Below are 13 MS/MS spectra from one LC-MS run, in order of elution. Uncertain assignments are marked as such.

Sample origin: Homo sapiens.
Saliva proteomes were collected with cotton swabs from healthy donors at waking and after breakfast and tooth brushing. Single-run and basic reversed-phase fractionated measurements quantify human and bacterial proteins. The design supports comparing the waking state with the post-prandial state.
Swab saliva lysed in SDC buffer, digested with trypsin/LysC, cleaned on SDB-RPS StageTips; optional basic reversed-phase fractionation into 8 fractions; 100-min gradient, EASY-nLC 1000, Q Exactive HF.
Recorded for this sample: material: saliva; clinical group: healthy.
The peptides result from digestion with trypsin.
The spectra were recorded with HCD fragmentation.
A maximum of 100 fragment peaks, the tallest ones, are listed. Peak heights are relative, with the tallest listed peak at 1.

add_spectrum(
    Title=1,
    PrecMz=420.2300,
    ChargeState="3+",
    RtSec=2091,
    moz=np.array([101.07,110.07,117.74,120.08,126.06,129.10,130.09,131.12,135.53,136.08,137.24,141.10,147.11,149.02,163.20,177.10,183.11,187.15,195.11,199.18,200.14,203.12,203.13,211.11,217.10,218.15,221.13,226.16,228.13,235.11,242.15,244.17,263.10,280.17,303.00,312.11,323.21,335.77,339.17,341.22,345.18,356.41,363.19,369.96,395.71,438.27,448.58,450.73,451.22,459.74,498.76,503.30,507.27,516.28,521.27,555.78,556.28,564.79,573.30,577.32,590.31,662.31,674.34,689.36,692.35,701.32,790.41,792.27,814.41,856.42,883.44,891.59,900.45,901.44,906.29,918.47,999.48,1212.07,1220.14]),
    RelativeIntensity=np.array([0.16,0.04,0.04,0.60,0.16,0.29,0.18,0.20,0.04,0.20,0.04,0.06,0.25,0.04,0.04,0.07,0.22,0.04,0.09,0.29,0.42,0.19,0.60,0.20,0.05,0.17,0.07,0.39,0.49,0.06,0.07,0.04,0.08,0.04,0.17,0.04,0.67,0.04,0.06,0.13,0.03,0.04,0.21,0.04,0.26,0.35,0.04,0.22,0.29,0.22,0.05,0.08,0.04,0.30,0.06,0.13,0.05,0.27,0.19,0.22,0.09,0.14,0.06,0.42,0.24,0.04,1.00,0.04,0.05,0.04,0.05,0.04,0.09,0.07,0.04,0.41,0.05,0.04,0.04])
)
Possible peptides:
- LNLQTGEREAK (prob. 0.99)
Ion assignments: y1 (147.11); y2 (218.15); y4 (503.30); y6 (689.36); y6^2 (345.18); y7 (790.41); y7^2 (395.71); y8 (918.47); y8^2 (459.74); y9^2 (516.28); y10^2 (573.30); b2 (228.13); b3 (341.22); b9^2 (521.27); y1-18 (129.10); y1-17 (130.09); y8-18 (900.45); y8-17 (901.44); y8-18^2 (450.73); y8-17^2 (451.22); y9-18^2 (507.27); y10-17^2 (564.79); b2-17 (211.11); b3-18 (323.21); a2 (200.14); internal LQ (242.15); Q immonium (101.07)

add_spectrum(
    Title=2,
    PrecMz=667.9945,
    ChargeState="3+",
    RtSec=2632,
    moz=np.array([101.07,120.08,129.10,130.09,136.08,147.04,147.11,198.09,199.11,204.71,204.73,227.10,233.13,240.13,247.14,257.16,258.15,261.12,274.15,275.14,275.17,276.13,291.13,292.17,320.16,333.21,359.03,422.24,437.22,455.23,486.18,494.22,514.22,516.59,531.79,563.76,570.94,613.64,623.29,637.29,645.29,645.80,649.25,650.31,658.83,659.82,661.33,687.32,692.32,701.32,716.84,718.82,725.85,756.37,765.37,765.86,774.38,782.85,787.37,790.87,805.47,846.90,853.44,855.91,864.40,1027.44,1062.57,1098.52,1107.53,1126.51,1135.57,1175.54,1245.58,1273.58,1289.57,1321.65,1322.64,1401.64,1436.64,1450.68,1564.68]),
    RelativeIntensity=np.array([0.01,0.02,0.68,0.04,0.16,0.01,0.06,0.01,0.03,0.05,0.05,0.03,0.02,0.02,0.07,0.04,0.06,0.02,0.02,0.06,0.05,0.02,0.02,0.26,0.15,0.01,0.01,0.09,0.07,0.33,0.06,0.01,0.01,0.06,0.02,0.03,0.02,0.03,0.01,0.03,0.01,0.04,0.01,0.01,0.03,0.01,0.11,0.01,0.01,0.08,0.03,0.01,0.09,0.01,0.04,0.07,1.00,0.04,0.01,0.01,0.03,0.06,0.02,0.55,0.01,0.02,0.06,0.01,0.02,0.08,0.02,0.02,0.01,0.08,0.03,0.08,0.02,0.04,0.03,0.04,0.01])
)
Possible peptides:
- YKYPEGSDQERQVFQK (prob. 0.99)
Ion assignments: y1 (147.11); y2 (275.17); y3 (422.24); y6 (805.47); y8 (1062.57); y8^2 (531.79); y11 (1321.65); y11^2 (661.33); y12 (1450.68); y12^2 (725.85); y13^2 (774.38); y13^3 (516.59); y14^2 (855.91); y14^3 (570.94); y15^3 (613.64); b2 (292.17); b3 (455.23); b13^2 (790.87); b14^2 (864.40); y1-18 (129.10); y1-17 (130.09); y2-18 (257.16); y2-17 (258.15); y12-18^2 (716.84); y13-18^2 (765.37); y13-17^2 (765.86); y14-18^2 (846.90); b2-18 (274.15); b2-17 (275.14); b3-18 (437.22); internal PE-28 (199.11); internal PE (227.10); internal YP-28 (233.13); internal VF (247.14); internal YP (261.12); internal FQ (276.13); internal PEGSD (486.18); Q immonium (101.07); F immonium (120.08); Y immonium (136.08)

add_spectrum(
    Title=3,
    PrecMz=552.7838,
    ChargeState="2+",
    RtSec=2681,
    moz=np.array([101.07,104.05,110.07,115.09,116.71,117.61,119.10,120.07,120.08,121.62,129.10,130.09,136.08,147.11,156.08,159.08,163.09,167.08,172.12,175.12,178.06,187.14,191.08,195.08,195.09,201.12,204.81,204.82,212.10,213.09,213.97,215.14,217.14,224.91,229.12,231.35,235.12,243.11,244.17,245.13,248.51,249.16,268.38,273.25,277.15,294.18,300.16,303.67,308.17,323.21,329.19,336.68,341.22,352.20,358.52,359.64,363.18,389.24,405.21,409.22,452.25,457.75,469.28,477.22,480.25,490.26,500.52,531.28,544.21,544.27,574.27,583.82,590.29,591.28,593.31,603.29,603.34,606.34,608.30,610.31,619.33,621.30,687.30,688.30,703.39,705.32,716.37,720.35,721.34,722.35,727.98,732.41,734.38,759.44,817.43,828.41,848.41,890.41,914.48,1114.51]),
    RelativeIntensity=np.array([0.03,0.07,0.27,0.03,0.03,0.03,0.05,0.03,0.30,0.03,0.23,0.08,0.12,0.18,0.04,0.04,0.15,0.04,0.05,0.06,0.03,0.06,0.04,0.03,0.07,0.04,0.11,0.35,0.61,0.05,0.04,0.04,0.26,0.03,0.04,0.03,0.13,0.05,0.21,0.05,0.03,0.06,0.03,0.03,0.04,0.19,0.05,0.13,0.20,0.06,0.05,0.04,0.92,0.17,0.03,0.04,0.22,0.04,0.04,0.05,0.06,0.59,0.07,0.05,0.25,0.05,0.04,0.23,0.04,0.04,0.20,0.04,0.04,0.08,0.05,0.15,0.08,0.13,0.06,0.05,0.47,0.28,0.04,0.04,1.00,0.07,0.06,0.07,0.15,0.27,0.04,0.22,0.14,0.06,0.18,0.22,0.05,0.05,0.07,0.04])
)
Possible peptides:
- [Carbamyl]-FPNPHQPPK (prob. 0.99)
Ion assignments: y1 (147.11); y2 (244.17); y3 (341.22); y4 (469.28); y5 (606.34); y5^2 (303.67); y6 (703.39); y6^2 (352.20); y7 (817.43); y7^2 (409.22); y8 (914.48); y8^2 (457.75); b1 (191.08); y1-18 (129.10); y1-17 (130.09); y3-18 (323.21); y4-17 (452.25); a1 (163.09); parent-17^2 (544.27); internal PHQ (363.18); internal NPHQ (477.22); internal PNPHQ (574.27); Q immonium (101.07); H immonium (110.07); F immonium (120.08)

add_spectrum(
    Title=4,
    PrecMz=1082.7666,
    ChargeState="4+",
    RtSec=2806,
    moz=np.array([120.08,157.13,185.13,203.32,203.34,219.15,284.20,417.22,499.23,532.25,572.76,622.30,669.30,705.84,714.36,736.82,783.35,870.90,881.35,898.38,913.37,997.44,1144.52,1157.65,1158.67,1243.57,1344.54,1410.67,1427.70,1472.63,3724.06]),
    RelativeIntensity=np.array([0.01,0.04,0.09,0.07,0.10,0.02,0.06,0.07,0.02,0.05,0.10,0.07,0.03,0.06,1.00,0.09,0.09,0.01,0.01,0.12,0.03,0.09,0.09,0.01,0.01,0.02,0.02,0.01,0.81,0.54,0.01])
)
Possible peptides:
- KWNGEKMSYLKNWGEGWGFM[Oxidation]PSDRALVFVDNHDNQR (prob. 0.45)
- KWNGEKM[Oxidation]SYLKNWGEGWGFMPSDRALVFVDNHDNQR (prob. 0.40)
The site of the modification is ambiguous.
Ion assignments for the first candidate: y3 (417.22); y4 (532.25); y5 (669.30); y6 (783.35); y7 (898.38); y8 (997.44); y8^2 (499.23); y9 (1144.52); y9^2 (572.76); y10 (1243.57); y10^2 (622.30); y12 (1427.70); y12^2 (714.36); y7-17 (881.35); y12-17 (1410.67); y12-17^2 (705.84); internal AL-28 (157.13); internal AL (185.13); internal ALV (284.20); F immonium (120.08)

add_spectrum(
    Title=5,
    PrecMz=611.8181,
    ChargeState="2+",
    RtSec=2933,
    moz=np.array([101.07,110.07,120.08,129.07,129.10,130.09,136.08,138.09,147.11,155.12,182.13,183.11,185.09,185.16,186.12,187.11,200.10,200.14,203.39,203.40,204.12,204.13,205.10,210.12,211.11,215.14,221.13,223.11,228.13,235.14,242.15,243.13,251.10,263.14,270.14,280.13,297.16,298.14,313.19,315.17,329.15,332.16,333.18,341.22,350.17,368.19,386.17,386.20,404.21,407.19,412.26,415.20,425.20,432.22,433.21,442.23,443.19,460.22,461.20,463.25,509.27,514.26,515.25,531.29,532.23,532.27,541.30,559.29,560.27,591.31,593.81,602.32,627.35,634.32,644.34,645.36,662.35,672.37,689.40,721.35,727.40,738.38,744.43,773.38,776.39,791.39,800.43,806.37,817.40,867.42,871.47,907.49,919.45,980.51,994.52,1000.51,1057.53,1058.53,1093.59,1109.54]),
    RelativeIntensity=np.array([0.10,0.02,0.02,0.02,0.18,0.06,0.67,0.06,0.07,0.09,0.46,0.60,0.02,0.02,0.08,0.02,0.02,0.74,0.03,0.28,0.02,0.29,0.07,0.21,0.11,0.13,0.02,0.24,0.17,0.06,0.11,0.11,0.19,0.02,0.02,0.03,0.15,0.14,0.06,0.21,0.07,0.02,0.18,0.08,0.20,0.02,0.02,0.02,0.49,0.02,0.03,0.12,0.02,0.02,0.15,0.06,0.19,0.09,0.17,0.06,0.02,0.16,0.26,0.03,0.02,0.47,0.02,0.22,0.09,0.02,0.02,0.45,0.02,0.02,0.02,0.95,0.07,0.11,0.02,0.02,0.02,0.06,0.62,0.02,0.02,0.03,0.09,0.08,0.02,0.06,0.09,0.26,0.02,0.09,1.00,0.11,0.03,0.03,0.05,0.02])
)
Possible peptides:
- QVSYVIQAEGK selected as M+1 (prob. 0.90)
Ion assignments: y1 (147.11); y2 (204.13); y3 (333.18); y4 (404.21); y5 (532.27); y6 (645.36); y7 (744.43); y8 (907.49); y9 (994.52); y10 (1093.59); b2 (228.13); b3 (315.17); y1-18 (129.10); y1-17 (130.09); y2-18 (186.12); y2-17 (187.11); y4-18 (386.20); y5-18 (514.26); y5-17 (515.25); y6-18 (627.35); y7-17 (727.40); b2-18 (210.12); b2-17 (211.11); b3-18 (297.16); b3-17 (298.14); b4-18 (460.22); b4-17 (461.20); b5-18 (559.29); b5-17 (560.27); b6-18 (672.37); b7-18 (800.43); b8-18 (871.47); b9-18 (1000.51); b10-18 (1057.53); a1 (101.07); a2 (200.14); parent-18^2 (602.32); internal QA (200.10); internal SY-28 (223.11); internal YV-28 (235.14); internal IQ (242.15); internal SY (251.10); internal YV (263.14); internal IQA (313.19); internal QAE (329.15); internal VSY-18 (332.16); internal VIQ (341.22); internal VSY (350.17); internal QAEG (386.17); internal VIQA (412.26); internal IQAE (442.23); internal SYVI (463.25); Y immonium (136.08); b10-18+i (1058.53)

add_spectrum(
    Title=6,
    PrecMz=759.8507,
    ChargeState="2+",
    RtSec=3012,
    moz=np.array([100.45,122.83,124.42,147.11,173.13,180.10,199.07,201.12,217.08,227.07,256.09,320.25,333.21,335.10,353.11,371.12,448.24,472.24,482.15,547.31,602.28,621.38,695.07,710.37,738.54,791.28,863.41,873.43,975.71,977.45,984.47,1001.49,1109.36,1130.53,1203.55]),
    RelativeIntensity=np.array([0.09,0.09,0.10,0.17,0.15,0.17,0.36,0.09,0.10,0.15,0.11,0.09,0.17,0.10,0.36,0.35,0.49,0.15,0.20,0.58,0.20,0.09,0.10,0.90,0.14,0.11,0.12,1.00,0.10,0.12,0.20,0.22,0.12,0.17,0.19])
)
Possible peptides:
- Q[Deamidated]DGSEKYYVDSVK (prob. 0.95)
Ion assignments: y1 (147.11); y3 (333.21); y4 (448.24); y5 (547.31); y6 (710.37); y7 (873.43); b2-18 (227.07); b4-18 (371.12); a2 (217.08)

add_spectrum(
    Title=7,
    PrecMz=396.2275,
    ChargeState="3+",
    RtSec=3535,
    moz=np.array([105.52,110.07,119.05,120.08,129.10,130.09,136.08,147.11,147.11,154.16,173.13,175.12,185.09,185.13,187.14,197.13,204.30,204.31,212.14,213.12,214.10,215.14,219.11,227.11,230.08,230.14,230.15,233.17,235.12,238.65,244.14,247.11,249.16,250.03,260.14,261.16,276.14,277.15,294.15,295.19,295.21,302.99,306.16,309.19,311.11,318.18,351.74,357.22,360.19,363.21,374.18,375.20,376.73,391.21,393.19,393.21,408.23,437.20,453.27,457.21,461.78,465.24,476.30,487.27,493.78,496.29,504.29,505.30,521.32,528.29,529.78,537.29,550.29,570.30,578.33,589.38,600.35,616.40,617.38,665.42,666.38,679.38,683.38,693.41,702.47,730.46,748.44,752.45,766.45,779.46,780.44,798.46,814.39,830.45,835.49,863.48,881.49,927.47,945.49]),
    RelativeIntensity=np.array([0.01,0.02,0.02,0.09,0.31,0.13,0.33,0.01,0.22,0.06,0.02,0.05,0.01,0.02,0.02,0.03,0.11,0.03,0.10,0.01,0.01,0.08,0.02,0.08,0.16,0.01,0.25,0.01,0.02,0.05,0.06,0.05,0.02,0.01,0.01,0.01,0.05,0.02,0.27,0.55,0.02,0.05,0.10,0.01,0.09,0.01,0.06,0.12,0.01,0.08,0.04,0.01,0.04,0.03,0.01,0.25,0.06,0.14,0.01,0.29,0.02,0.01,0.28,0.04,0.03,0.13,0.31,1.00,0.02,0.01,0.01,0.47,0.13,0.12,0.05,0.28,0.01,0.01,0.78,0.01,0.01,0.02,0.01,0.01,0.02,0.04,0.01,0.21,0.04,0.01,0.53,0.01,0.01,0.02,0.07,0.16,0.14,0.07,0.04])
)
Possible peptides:
- ISRFLLYM[Oxidation]K (prob. 0.99)
Ion assignments: y1 (147.11); y2 (294.15); y3 (457.21); y4 (570.30); y5 (683.38); y6 (830.45); y7^2 (493.78); y8^2 (537.29); b3 (357.22); b4 (504.29); b5 (617.38); b5^2 (309.19); b6 (730.46); y1-18 (129.10); y1-17 (130.09); y2-64 (230.15); y2-18 (276.14); y3-64 (393.21); y6-64 (766.45); y7-64^2 (461.78); y8-64^2 (505.30); y8-18^2 (528.29); b4-17 (487.27); b5-17 (600.35); a2 (173.13); a4 (476.30); a5 (589.38); a6 (702.47); internal SRF (391.21); F immonium (120.08); Y immonium (136.08)

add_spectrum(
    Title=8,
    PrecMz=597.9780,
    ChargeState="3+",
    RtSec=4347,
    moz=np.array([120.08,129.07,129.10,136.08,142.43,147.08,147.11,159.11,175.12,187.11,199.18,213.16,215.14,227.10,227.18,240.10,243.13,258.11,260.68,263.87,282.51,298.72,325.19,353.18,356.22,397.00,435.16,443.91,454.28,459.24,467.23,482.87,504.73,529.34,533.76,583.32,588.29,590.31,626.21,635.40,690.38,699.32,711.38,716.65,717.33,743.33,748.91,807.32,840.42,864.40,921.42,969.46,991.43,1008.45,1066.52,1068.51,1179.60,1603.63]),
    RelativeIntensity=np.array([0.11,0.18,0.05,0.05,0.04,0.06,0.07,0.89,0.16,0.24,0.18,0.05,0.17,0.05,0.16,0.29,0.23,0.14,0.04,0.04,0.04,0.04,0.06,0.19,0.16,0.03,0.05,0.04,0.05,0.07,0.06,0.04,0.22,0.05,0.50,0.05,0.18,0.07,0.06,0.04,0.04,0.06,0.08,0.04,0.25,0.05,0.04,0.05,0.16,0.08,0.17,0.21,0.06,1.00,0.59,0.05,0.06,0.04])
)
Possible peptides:
- EQLLELPEQ[Deamidated]QEGHLK (prob. 0.90)
- EQLLELPEQQ[Deamidated]EGHLK (prob. 0.10)
The site of the modification is ambiguous.
Ion assignments for the first candidate: y1 (147.11); y4 (454.28); y5 (583.32); y6 (711.38); y7 (840.42); y8 (969.46); y9 (1066.52); y9^2 (533.76); y10 (1179.60); y10^2 (590.31); b2 (258.11); y1-18 (129.10); b2-18 (240.10); b3-18 (353.18); internal LLE (356.22)

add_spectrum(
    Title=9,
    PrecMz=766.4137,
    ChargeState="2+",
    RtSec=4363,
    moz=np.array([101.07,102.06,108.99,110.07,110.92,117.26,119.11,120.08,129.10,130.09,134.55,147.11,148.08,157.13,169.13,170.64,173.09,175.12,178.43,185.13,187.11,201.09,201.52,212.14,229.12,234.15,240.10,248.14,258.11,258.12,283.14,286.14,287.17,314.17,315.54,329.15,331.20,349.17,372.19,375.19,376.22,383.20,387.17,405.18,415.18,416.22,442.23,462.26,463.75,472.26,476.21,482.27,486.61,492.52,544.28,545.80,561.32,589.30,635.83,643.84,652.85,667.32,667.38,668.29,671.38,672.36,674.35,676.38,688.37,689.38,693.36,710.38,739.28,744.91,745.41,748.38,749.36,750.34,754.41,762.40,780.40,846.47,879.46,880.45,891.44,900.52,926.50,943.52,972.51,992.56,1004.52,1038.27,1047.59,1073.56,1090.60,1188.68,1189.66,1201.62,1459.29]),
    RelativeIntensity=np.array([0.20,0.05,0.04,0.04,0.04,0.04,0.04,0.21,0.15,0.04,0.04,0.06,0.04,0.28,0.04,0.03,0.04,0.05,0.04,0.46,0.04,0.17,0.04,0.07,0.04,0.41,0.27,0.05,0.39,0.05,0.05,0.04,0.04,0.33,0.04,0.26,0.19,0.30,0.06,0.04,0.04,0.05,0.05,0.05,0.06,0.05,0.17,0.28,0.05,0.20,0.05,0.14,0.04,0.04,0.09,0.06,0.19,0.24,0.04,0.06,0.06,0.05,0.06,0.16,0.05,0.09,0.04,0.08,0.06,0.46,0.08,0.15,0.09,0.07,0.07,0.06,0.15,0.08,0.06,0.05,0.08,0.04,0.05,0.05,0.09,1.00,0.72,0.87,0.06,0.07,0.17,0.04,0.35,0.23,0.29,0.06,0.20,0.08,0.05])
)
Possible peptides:
- LAEQFPR[Deamidated]QVLDSK (prob. 0.99)
Ion assignments: y1 (147.11); y2 (234.15); y3 (349.17); y4 (462.26); y5 (561.32); y6 (689.38); y7 (846.47); y8 (943.52); y8^2 (472.26); y9^2 (545.80); y11^2 (674.35); b2 (185.13); b3 (314.17); b4 (442.23); b5 (589.30); b12^2 (693.36); y1-18 (129.10); y1-17 (130.09); y6-18 (671.38); y6-17 (672.36); y8-17 (926.50); y8-17^2 (463.75); y9-17 (1073.56); y10-17 (1201.62); a2 (157.13); internal AE-28 (173.09); internal AE (201.09); internal LD (229.12); internal EQ-18 (240.10); internal EQ (258.11); internal AEQ (329.15); internal PR[Deamidated]Q (383.20); internal EQF-18 (387.17); internal EQF (405.18); internal AEQF (476.21); internal PR[Deamidated]QV (482.27); internal PR[Deamidated]QVLD (710.38); Q immonium (101.07); E immonium (102.06); F immonium (120.08)

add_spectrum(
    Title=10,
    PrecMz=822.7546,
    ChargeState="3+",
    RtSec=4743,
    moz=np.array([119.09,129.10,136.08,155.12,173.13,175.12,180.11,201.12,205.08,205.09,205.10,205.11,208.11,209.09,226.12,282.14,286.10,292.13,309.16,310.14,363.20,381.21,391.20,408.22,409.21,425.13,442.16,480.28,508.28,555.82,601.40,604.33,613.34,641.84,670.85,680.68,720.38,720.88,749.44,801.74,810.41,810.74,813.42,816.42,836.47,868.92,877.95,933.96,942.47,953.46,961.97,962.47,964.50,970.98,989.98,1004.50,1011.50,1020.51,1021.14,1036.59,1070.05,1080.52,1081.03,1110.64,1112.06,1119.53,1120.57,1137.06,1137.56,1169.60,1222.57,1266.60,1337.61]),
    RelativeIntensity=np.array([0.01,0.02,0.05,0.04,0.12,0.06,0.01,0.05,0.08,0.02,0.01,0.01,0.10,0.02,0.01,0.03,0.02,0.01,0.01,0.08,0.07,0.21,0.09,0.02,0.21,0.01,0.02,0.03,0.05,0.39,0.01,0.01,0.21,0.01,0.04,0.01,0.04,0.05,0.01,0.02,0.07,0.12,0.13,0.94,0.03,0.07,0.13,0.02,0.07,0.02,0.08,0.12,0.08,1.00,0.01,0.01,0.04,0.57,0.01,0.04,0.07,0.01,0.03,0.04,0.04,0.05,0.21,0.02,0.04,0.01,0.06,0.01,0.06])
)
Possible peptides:
- QPTVVGEEWVDDHSRETVILR selected as M+1 (prob. 0.90)
Ion assignments: y1 (175.12); y5 (601.40); y9 (1110.64); y9^2 (555.82); y10^2 (613.34); y11^2 (670.85); y12^2 (720.38); y13^2 (813.42); y14^2 (877.95); y15^2 (942.47); y16^2 (970.98); y17^2 (1020.51); y18^2 (1070.05); y19^2 (1120.57); b2 (226.12); y10-18^2 (604.33); y15-17^2 (933.96); y16-18^2 (961.97); y16-17^2 (962.47); y17-18^2 (1011.50); y19-17^2 (1112.06); b2-18 (208.11); b2-17 (209.09); b3-18 (309.16); b3-17 (310.14); b4-18 (408.22); b4-17 (409.21); b5-17 (508.28); b11-18 (1222.57); b12-18 (1337.61); b19-18^2 (1080.52); b20-18^2 (1137.06); b20-17^2 (1137.56); parent-18^3 (816.42); internal TV-28 (173.13); internal TV (201.12); y12^2+i (720.88); b19-18^2+i (1081.03)

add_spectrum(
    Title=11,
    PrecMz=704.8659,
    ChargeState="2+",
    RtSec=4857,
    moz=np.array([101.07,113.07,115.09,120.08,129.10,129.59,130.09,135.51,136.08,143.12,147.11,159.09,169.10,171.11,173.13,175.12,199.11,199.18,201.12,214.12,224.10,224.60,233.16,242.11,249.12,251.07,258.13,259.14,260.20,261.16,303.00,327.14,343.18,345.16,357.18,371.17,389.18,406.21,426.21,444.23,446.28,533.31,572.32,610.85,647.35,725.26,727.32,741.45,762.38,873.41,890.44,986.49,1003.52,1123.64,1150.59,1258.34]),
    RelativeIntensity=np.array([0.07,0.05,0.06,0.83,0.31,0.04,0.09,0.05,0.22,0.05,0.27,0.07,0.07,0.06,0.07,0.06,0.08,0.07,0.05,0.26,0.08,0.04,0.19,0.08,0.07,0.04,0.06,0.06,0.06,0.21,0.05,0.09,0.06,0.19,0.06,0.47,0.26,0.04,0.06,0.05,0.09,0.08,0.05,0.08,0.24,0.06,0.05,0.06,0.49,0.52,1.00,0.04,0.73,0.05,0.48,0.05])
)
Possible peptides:
- R[Deamidated]TFLQDNSWIK (prob. 0.99)
Ion assignments: y1 (147.11); y2 (260.20); y3 (446.28); y4 (533.31); y7 (890.44); y8 (1003.52); y9 (1150.59); b2 (259.14); b3 (406.21); b5 (647.35); b6 (762.38); y1-18 (129.10); y1-17 (130.09); y7-17 (873.41); y8-17 (986.49); b2-17 (242.11); b3-17 (389.18); internal TF (249.12); internal LQD (357.18); Q immonium (101.07); F immonium (120.08); W immonium (159.09)

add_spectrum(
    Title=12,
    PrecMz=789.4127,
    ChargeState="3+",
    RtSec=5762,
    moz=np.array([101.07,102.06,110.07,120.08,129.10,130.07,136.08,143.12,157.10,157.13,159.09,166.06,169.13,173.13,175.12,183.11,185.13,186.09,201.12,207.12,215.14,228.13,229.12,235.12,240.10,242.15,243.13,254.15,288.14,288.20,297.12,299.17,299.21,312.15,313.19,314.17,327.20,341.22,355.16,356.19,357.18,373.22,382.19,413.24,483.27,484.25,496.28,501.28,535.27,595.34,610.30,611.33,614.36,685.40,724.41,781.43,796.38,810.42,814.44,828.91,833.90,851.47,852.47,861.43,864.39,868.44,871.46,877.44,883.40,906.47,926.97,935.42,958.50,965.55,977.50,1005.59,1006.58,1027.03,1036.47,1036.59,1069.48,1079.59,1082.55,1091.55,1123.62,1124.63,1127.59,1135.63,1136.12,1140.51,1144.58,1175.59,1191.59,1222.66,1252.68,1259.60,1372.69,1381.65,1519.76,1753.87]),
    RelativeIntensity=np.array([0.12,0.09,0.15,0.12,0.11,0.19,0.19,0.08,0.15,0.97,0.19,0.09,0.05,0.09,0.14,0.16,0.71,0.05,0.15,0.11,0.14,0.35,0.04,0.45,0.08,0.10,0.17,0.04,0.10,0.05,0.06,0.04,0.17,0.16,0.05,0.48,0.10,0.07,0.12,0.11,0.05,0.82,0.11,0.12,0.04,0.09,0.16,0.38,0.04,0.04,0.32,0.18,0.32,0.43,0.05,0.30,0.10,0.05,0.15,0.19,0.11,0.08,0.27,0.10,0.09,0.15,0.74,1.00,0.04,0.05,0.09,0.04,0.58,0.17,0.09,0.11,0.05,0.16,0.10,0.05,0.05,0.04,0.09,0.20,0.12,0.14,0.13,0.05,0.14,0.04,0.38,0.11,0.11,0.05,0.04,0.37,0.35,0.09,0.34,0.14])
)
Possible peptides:
- ALQ[Deamidated]VTVPHFLDWSGEALQPTR (prob. 0.99)
Ion assignments: y1 (175.12); y3 (373.22); y4 (501.28); y5 (614.36); y6 (685.40); y7 (814.44); y8 (871.46); y9 (958.50); y10 (1144.58); y11 (1259.60); y12 (1372.69); y13 (1519.76); y14^2 (828.91); y15 (1753.87); y15^2 (877.44); y16^2 (926.97); y17^2 (977.50); y18^2 (1027.03); y19^2 (1091.55); b2 (185.13); b3 (314.17); b4 (413.24); b11 (1222.66); y3-17 (356.19); y4-18 (483.27); y4-17 (484.25); y5-17^2 (299.17); y19-18^2 (1082.55); b5-18 (496.28); b6-18 (595.34); a2 (157.13); internal VT-28 (173.13); internal VT-18 (183.11); internal VT (201.12); internal PH-28 (207.12); internal LQ[Deamidated]-28 (215.14); internal Q[Deamidated]V (229.12); internal PH (235.12); internal LQ (242.15); internal LQ[Deamidated] (243.13); internal ALQ (313.19); internal PHF (382.19); internal PHFLD (610.30); internal PHFLDW (796.38); Q immonium (101.07); E immonium (102.06); H immonium (110.07); F immonium (120.08); W immonium (159.09)

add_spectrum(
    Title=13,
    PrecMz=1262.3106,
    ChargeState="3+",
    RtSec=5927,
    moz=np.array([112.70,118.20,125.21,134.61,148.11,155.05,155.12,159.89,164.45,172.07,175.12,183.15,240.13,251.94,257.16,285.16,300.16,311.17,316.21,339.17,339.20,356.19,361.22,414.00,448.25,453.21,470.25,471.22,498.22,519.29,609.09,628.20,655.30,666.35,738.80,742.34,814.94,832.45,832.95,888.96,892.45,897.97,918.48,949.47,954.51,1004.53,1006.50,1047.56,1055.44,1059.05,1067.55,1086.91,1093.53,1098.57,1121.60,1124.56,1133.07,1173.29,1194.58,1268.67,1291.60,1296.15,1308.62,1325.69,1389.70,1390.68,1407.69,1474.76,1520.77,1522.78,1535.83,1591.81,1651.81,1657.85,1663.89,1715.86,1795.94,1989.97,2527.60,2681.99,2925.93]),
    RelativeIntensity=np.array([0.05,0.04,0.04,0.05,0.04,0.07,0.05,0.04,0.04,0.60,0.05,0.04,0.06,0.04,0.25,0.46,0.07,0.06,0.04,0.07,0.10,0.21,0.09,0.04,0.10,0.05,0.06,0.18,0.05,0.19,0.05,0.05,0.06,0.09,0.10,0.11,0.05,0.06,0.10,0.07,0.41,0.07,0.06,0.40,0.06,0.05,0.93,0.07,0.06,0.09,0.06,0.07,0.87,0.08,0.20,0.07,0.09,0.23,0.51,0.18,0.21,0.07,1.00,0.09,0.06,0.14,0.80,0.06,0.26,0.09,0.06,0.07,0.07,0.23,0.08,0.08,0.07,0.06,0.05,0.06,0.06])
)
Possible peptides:
- GNIADPSSPELLHFLFGPLQMIVNTSGGPEFASSVR (prob. 0.99)
Ion assignments: y1 (175.12); y3 (361.22); y4 (448.25); y5 (519.29); y6 (666.35); y8 (892.45); y9 (949.47); y10 (1006.50); y11 (1093.53); y13 (1308.62); y14 (1407.69); y15 (1520.77); y16 (1651.81); y31^2 (1657.85); b2 (172.07); b3 (285.16); b4 (356.19); b5 (471.22); b7 (655.30); b8 (742.34); b15 (1591.81); b20^2 (1067.55); b21^2 (1133.07); y13-17 (1291.60); b2-17 (155.05); b4-17 (339.17); b5-18 (453.21); b20-17^2 (1059.05); b21-17^2 (1124.56); a3 (257.16); internal IAD (300.16); internal PLQ (339.20); internal PLQM (470.25); internal PSSPE (498.22)